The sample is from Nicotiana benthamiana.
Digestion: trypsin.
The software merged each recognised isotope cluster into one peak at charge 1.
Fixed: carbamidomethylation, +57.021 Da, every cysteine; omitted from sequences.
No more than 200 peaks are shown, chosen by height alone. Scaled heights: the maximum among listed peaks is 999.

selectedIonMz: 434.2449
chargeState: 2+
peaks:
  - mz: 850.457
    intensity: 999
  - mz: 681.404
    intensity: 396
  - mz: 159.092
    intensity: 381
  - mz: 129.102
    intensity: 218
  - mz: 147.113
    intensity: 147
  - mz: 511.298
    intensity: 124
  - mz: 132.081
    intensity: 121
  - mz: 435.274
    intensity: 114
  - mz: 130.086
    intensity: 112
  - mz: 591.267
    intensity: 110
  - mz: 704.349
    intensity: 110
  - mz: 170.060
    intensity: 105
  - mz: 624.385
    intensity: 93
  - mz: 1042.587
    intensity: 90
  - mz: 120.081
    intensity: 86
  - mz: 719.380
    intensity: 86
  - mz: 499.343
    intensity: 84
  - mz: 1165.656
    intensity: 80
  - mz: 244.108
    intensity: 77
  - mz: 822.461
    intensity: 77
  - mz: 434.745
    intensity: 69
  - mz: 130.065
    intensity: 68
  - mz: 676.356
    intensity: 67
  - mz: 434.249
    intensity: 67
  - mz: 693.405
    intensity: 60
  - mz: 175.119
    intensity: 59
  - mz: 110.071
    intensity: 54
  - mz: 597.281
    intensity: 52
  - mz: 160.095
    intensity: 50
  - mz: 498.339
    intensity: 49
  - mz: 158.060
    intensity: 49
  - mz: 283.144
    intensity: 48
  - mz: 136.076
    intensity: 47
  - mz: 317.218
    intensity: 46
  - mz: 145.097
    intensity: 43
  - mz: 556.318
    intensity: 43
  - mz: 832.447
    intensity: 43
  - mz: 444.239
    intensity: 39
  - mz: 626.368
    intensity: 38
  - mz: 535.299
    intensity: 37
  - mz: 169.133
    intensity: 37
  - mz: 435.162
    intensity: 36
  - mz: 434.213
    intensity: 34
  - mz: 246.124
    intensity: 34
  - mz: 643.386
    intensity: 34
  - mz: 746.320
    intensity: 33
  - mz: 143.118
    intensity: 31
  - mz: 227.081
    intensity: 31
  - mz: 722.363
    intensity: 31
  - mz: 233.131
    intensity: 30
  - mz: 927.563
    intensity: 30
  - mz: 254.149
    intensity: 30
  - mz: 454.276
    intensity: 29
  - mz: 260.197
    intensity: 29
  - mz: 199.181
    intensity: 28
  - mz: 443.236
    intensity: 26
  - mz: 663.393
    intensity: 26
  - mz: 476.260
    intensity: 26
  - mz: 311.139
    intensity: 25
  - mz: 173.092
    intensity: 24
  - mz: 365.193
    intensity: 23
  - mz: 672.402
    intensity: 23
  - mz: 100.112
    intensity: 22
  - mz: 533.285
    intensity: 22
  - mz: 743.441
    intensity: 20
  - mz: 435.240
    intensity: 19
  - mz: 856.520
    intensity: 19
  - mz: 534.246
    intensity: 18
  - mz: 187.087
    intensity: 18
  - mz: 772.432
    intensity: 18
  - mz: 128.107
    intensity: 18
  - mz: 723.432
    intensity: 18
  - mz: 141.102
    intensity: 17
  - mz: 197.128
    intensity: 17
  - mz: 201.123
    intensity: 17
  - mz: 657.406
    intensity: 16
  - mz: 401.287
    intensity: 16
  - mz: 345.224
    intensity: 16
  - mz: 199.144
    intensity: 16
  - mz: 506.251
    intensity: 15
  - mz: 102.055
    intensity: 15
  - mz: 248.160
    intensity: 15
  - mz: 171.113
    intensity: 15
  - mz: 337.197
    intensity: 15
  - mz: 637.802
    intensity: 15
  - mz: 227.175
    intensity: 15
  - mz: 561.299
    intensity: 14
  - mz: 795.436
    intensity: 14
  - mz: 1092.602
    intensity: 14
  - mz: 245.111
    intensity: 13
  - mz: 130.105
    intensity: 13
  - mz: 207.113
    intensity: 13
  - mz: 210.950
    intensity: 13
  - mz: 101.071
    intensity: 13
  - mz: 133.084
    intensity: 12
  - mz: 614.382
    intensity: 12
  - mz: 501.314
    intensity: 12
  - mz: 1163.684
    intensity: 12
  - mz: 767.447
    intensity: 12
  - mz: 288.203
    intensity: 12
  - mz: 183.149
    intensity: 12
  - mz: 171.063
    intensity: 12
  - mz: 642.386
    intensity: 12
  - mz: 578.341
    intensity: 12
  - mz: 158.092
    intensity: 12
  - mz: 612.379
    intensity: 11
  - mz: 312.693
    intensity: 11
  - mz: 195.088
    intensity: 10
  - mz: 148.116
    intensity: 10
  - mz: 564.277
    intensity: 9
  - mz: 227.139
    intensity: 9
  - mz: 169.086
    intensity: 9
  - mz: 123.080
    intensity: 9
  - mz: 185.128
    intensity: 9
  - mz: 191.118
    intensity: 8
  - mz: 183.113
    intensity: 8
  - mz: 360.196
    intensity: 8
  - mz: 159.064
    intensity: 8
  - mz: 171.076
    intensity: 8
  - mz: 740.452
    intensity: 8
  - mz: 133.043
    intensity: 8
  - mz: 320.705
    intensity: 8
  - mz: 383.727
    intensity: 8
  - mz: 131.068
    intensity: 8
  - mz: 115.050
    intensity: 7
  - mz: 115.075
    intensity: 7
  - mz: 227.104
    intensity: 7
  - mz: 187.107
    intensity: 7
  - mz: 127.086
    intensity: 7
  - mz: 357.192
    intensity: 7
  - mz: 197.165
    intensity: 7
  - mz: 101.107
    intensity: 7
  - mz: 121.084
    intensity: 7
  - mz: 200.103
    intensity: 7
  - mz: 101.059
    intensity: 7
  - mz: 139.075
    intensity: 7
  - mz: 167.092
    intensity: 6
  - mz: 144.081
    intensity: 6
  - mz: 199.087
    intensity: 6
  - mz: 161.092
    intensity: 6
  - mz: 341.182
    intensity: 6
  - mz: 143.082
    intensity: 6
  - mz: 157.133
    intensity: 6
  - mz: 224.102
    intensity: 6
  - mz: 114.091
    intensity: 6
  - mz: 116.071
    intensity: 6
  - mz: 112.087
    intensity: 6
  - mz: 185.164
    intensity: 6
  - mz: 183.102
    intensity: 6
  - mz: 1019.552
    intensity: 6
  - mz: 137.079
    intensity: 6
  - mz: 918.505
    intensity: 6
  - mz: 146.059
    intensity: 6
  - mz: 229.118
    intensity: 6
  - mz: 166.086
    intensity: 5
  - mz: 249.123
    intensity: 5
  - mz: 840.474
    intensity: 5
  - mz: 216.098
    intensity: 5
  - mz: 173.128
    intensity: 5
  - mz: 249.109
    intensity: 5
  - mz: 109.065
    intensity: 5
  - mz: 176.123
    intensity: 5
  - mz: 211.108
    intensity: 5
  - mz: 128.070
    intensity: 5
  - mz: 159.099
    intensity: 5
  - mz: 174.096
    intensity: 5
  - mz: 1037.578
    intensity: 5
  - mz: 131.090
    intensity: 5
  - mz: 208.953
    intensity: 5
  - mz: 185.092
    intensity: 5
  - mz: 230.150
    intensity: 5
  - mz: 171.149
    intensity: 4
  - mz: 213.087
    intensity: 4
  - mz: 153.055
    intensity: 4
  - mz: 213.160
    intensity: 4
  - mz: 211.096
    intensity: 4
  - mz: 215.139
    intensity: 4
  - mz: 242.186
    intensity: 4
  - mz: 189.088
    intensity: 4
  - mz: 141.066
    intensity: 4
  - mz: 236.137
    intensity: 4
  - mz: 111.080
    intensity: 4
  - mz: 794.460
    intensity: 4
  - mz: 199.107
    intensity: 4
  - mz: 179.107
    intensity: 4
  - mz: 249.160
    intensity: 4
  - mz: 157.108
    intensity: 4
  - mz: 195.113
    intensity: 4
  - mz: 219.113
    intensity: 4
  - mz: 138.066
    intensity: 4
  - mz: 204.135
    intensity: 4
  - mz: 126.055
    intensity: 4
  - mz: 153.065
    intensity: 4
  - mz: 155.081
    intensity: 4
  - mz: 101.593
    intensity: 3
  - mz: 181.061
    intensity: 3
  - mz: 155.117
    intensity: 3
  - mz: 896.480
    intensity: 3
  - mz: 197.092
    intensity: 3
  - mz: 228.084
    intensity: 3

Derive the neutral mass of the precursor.
866.475 Da, calculated as (m/z − 1.00728) × 2.

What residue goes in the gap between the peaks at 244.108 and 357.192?
It works out to 113.084, which fits leucine or isoleucine (L/I) (residue mass 113.084).

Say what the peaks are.
147.113 (y1), 260.197 (y2), 317.218 (y3), 454.276 (y4), 511.298 (y5), 624.385 (y6), 312.693 (y6++), 681.404 (y7), 244.108 (b2), 357.192 (b3), 129.102 (y1-H2O), 130.086 (y1-NH3), 242.186 (y2-H2O), 434.249 (p++), 365.193 (internal GIGH), 101.107 (imm(K)), 110.071 (imm(H)), 159.092 (imm(W)), 130.105 (y1-H2O isotope), 131.090 (y1-NH3 isotope), 148.116 (y1 isotope), 160.095 (imm(W) isotope), 245.111 (b2 isotope)

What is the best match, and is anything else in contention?
WGIGHGLK [very high, 99%]

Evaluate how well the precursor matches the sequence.
The m/z should be 434.2454 in theory, so the error is -1.2 ppm.

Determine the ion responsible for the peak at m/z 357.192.
m/z 357.192, ion b3, the first 3 residues (WGI), charge 1+.

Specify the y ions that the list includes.
y1, y2, y3, y4, y5, y6 and y7.